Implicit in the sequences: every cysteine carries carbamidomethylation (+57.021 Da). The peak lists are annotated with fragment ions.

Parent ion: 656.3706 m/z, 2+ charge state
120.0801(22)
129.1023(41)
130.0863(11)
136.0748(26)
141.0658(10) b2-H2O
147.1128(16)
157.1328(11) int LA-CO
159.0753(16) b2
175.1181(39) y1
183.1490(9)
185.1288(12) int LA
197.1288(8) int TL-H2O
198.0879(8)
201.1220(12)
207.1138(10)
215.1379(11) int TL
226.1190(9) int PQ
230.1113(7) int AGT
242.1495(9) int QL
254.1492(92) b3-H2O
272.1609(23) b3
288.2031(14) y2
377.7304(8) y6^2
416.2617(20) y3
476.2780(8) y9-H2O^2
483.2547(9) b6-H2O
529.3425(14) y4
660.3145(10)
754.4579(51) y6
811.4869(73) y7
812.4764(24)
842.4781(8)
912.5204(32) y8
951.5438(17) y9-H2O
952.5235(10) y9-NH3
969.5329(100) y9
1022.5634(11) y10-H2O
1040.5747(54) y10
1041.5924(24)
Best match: GTLAGTGPQLQLR
Assignment confidence: 99%
Close rivals: none
Modified residues: none; Chemical formula: C56H98N18O18; Cleavages seen: 10 of 12; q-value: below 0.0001; Species: Rattus norvegicus; Order taken from the database: G1-T2, P8-Q9

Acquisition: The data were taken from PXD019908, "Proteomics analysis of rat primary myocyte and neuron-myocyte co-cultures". Organism(s): Rattus norvegicus. The study asks how sympathetic neurons affect cardiomyocyte network dynamics and conduction, using neonatal rat cardiomyocyte monocultures and sympathetic stellate neuron–cardiomyocyte co-cultures. Label-free proteomics compared co-cultures with myocyte monocultures. Only the co-culture runs are in this set. The proteins had been digested by trypsin. The instrument was Q Exactive.